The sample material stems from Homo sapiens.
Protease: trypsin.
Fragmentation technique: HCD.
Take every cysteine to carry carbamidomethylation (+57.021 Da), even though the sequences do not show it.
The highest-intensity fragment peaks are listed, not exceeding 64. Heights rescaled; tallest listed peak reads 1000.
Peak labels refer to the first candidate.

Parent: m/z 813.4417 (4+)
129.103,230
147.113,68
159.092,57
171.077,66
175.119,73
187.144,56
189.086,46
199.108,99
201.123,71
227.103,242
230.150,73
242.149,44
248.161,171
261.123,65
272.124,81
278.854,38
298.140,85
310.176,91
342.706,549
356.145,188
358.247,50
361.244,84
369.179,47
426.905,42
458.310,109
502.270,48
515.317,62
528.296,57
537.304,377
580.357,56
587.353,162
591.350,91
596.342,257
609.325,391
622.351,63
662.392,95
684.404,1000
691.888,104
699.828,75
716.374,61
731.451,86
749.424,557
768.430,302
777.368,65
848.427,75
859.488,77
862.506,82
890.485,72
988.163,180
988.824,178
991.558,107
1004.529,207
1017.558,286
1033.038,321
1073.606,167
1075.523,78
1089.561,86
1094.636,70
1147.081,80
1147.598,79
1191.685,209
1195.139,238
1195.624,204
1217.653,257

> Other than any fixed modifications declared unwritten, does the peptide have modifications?
No modification to report.

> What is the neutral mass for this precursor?
3249.738 Da; that is (m/z − 1.00728) times 4.

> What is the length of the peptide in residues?
Its length is 30 residues.

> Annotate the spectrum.
m/z 147.11: y1 +K
m/z 248.16: y2 +T
m/z 361.24: y3 +L
m/z 591.35: y5 +MV
m/z 662.39: y6 +A
m/z 749.42: y7 +S
m/z 862.51: y8 +I
m/z 991.56: y9 +E
m/z 1217.65: y11 +PE
m/z 609.33: y11^2+
m/z 1004.53: y19^2+
m/z 1033.04: y20^2+ +G
m/z 1089.56: y21^2+ +I
m/z 1147.08: y22^2+ +D
m/z 230.15: b2 +KT
m/z 358.25: b3 +K
m/z 731.45: b6 +PYI
m/z 859.49: b7 +Q
m/z 1073.61: b9 +VD
m/z 537.30: b9^2+
m/z 622.35: b11^2+ +IG
m/z 1017.56: b19^2+
m/z 1195.14: b22^2+ +PEE
m/z 129.10: y1-18
m/z 528.30: b9-18^2+
m/z 199.11: PE-28 internal
m/z 201.12: IS internal
m/z 227.10: PE internal
m/z 242.15: IQ internal
m/z 261.12: PY internal
m/z 298.14: APE internal
m/z 356.15: PEE internal
m/z 502.27: PYIQ internal

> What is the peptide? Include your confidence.
KTKPYIQVDIGGGQTKTFAPEEISAMVLTK
Certainty: 0.99
Alternative assignments: -

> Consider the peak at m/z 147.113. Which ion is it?
m/z 147.113 = y1; the last residue (K), charge 1+.

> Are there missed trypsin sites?
No cut occurred after K1 and K16, so the count is 2.